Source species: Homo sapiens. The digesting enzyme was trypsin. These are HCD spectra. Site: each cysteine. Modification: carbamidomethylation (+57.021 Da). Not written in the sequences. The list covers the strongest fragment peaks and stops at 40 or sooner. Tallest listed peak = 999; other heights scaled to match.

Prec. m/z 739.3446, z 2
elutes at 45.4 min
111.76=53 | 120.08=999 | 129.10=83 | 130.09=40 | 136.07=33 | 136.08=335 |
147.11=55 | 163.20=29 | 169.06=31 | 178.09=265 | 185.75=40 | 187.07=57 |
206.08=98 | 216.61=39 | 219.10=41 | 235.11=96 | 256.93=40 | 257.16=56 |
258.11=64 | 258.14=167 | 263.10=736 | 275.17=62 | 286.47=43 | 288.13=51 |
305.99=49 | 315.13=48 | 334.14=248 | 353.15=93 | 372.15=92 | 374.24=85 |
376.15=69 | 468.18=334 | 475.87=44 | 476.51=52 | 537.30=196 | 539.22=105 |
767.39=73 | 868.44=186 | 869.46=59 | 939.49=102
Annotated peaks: 147.11: y1 +K; 275.17: y2 +Q; 374.24: y3 +V; 537.30: y4 +Y; 767.39: y6 +TE; 868.44: y7 +T; 939.49: y8 +A; 206.08: b1 +(ac)-Y; 353.15: b2 +F; 468.18: b3 +D; 539.22: b4 +A; 129.10: y1-H2O; 130.09: y1-NH3; 257.16: y2-H2O; 258.14: y2-NH3; 178.09: a1; 187.07: int(DA); 235.11: int(FD-CO); 258.11: int(DAA); 263.10: int(FD); 334.14: int(FDA); 120.08: Imm-F; 136.08: Imm-Y
Possible identities: {"(ac)-YFDAATTEYVQK": "99%"}
Chemical formula: C68H96N14O23; Monoisotopic mass: 1476.6773 Da; Error: -1.8 ppm; Bond coverage: 10 of 11; Protein: Fructose-1,6-bisphosphatase isozyme 2 (FBP2, O00757); Position in protein: 219-230; Precursor neutral mass: 1476.675 Da; Residues the ladder does not order: T7-E8